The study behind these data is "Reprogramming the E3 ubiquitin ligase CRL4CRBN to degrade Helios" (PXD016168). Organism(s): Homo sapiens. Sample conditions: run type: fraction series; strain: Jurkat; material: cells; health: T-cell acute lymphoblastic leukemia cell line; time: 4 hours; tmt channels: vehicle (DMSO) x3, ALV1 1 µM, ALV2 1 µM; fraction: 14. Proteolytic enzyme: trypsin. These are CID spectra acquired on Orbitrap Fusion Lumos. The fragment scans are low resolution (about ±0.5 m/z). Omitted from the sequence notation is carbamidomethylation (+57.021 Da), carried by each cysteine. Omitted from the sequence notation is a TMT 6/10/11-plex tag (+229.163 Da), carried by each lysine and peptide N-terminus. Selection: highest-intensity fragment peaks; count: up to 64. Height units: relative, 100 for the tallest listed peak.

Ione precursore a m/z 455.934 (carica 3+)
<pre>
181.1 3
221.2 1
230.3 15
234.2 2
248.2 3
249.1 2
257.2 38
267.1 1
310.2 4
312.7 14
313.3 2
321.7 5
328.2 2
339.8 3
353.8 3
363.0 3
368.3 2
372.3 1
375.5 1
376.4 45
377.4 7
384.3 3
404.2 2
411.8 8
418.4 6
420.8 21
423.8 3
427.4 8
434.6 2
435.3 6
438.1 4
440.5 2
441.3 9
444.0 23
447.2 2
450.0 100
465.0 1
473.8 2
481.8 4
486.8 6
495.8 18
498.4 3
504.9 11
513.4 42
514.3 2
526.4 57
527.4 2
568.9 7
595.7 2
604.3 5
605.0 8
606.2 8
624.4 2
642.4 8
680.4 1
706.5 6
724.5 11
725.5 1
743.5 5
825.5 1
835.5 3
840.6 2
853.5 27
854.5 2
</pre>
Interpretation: PGAAPTEHK - 99%
Mods: only the fixed ones
Explained intensity: 69%
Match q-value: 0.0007
Protein's organism: Homo sapiens
Precursor neutral mass: 1364.780 Da
Residues whose order the peaks leave open: P1-G2
Interpreted peaks: precursor-18^3 = 450.0, b4 = 526.4, y1 = 376.4, y2 = 513.4, y2^2 = 257.2, b7 = 853.5, y5^2 = 420.8, b8^2 = 495.8, b6 = 724.5, y5-18^2 = 411.8, y3 = 642.4, y1 13C = 377.4, b6-18 = 706.5, y4 = 743.5, y3^2 = 321.7, b7-18 = 835.5, b6^2 = 363.0, b2 = 384.3, y5 = 840.6, b4 13C = 527.4, b7 13C = 854.5, y2 13C = 514.3, b6 13C = 725.5